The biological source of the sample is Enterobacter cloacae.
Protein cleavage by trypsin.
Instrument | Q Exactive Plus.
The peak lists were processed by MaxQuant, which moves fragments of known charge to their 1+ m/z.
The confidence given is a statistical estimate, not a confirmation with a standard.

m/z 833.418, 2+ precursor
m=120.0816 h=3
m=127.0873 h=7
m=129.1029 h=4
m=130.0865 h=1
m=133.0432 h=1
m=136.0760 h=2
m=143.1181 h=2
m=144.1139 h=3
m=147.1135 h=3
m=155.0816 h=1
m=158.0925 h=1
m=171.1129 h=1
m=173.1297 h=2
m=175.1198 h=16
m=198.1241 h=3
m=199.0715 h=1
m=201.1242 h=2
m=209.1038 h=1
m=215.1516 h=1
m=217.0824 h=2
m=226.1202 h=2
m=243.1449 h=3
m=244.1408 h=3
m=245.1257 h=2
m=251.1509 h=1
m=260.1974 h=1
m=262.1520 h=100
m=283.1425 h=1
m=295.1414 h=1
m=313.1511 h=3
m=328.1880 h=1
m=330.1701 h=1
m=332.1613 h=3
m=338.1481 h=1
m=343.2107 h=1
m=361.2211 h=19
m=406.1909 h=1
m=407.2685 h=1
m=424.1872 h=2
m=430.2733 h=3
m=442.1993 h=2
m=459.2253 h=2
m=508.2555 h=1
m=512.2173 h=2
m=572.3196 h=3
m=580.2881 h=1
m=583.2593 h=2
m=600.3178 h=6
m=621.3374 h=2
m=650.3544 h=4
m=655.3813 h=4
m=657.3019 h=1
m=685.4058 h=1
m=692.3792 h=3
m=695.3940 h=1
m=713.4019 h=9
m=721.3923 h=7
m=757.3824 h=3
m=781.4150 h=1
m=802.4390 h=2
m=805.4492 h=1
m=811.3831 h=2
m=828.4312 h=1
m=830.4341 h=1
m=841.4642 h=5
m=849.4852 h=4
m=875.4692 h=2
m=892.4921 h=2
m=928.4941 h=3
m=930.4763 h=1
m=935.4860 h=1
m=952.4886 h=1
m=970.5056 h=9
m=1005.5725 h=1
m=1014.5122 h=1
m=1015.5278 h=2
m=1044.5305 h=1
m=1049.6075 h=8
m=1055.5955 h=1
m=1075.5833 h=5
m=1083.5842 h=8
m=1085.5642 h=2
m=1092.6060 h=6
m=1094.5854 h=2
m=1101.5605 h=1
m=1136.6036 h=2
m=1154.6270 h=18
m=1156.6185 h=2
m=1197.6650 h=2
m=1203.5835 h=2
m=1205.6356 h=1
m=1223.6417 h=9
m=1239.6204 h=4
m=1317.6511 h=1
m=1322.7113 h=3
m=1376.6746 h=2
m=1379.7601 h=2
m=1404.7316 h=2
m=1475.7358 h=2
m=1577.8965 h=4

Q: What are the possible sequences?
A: {"FTTIHIQELAC(triox)VSR": "90%"}

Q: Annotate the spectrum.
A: 175.1198 (y1), 262.1520 (y2), 361.2211 (y3), 512.2173 (y4), 583.2593 (y5), 1203.5835 (y10), 600.3178 (b5), 713.4019 (b6), 841.4642 (b7), 970.5056 (b8), 1083.5842 (b9), 1154.6270 (b10), 158.0925 (y1-NH3), 244.1408 (y2-H2O), 245.1257 (y2-NH3), 343.2107 (y3-H2O), 332.1613 (b3-H2O), 695.3940 (b6-H2O), 952.4886 (b8-H2O), 572.3196 (a5), 685.4058 (a6), 1055.5955 (a9), 251.1509 (internal-IH), 508.2555 (internal-HIQE), 120.0816 (immonium F)

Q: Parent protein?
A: DNA-directed RNA polymerase subunit beta (rpoB, A0A3R8YZ93), residues 828 to 841 (shared; other genes: 1).

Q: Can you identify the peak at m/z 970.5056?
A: That peak, m/z 970.5056, is b8: the first 8 residues (FTTIHIQE), charge 1+.